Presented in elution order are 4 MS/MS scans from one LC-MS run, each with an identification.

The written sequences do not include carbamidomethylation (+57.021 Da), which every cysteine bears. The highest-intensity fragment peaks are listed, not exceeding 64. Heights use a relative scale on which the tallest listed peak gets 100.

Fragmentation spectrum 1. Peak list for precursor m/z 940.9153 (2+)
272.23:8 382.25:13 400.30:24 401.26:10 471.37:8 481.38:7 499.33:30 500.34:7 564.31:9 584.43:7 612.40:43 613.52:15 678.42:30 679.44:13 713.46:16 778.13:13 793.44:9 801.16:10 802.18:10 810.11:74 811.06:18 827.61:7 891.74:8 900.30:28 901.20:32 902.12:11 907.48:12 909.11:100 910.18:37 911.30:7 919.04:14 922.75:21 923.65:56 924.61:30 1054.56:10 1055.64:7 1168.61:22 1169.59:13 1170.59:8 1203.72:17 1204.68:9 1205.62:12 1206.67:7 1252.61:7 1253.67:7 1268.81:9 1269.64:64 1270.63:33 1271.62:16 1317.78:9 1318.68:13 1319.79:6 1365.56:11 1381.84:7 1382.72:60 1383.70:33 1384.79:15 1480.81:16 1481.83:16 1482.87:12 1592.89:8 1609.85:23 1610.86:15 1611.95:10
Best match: FDHVITNM[+15.9949]NN[+0.9840]NYEPR
Assignment confidence: 0.85
Lower-ranked matches: FDHVITNM[+15.9949]NNN[+0.9840]YEPR - 0.10
The site of the modification is ambiguous.
Matched intensity: 57%
Taxon: Homo sapiens
Observed mass: 1879.816 Da
Ions assigned, assuming the first: 272.23 is y2, 564.31 is y4, 678.42 is y5, 793.44 is y6, 907.48 is y7, 1054.56 is y8, 1168.61 is y9, 1269.64 is y10, 1382.72 is y11, 1481.83 is y12, 810.11 is y13++, 400.30 is b3, 499.33 is b4, 612.40 is b5, 713.46 is b6, 827.61 is b7, 1203.72 is b10, 1317.78 is b11, 1480.81 is b12, 1609.85 is b13, 1252.61 is y10-NH3, 801.16 is y13-H2O++, 382.25 is b3-H2O, 481.38 is b4-H2O, 471.37 is a4, 584.43 is a5, 500.34 is b4 M+1, 613.52 is b5 M+1, 679.44 is y5 M+1, 1055.64 is y8 M+1, 1169.59 is y9 M+1, 1204.68 is b10 M+1, 1270.63 is y10 M+1, 1383.70 is y11 M+1, 1482.87 is y12 M+1, 1610.86 is b13 M+1

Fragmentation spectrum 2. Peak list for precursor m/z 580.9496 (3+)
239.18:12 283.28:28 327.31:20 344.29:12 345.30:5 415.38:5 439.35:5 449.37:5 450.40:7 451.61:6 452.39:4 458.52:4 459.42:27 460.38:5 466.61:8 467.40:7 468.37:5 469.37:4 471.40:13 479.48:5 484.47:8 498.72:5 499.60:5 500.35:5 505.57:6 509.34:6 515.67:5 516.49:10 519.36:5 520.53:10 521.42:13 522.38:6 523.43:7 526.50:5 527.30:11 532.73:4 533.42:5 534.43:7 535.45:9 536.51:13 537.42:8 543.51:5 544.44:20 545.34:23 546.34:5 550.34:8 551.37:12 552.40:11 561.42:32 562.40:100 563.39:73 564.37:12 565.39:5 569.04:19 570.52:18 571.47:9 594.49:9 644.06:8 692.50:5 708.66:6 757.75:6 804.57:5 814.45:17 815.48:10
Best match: QPVEVDHDQLEQFR selected as M+1
Assignment confidence: 0.98
Matched intensity: 7%
Taxon: Homo sapiens
Observed mass: 1739.827 Da (M+1 peak)
Ions assigned: 450.40 is y3, 692.50 is y5, 594.49 is y9++, 644.06 is y10++, 459.42 is y7-H2O++

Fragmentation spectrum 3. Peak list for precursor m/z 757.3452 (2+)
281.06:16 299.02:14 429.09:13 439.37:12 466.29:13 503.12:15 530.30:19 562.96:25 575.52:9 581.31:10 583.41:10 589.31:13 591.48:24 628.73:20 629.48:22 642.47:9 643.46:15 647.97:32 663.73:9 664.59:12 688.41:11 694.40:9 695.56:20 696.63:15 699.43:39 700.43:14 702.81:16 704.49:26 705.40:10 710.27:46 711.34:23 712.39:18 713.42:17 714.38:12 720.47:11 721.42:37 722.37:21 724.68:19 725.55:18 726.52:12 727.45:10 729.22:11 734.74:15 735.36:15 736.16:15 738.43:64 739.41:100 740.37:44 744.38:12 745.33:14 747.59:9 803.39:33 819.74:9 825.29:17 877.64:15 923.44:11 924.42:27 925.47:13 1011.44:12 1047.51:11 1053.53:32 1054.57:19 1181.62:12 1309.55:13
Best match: SMIKEVDEDFDGK selected as M+1
Assignment confidence: 0.99
Matched intensity: 28%
Taxon: Homo sapiens
Observed mass: 1512.676 Da (M+1 peak)
Ions assigned: 466.29 is y4, 581.31 is y5, 710.27 is y6, 825.29 is y7, 924.42 is y8, 1053.53 is y9, 1181.62 is y10, 591.48 is y10++, 647.97 is y11++, 589.31 is b5, 688.41 is b6, 803.39 is b7, 1047.51 is b9, 1309.55 is b11, 711.34 is y6 M+1, 925.47 is y8 M+1, 1054.57 is y9 M+1

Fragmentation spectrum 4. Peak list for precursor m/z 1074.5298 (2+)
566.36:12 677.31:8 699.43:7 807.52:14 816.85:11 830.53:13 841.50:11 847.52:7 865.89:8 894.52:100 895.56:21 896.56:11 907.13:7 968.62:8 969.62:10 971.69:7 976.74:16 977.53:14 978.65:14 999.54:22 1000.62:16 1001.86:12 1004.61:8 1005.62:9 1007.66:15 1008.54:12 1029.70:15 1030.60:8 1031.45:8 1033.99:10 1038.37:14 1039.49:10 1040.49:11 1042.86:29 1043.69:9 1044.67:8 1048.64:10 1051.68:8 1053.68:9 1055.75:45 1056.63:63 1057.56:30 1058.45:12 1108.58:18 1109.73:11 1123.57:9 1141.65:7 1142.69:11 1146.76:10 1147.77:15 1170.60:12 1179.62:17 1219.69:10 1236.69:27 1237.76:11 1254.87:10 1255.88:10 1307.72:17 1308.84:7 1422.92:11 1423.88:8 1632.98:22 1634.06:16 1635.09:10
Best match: LGTDQ[+0.9840]PLDQATISLQM[+15.9949]GTNK
Assignment confidence: 0.85
Matched intensity: 42%
Taxon: Homo sapiens
Observed mass: 2147.045 Da
Ions assigned: 566.36 is y5, 807.52 is y7, 894.52 is y8, 1007.66 is y9, 1108.58 is y10, 1179.62 is y11, 1307.72 is y12, 1422.92 is y13, 1632.98 is y15, 841.50 is b8, 969.62 is b9, 1040.49 is b10, 1141.65 is b11, 1254.87 is b12, 677.31 is y6-NH3, 1123.57 is b11-H2O, 1236.69 is b12-H2O, 895.56 is y8 M+1, 1109.73 is y10 M+1, 1237.76 is b12-H2O M+1, 1255.88 is b12 M+1, 1308.84 is y12 M+1, 1423.88 is y13 M+1, 1634.06 is y15 M+1

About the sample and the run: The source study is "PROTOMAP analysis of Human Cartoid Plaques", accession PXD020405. Sample origin: Homo sapiens. Digestion enzyme: trypsin. Fragmentation mode: CID. Expect fragment mass errors of up to 0.5 m/z.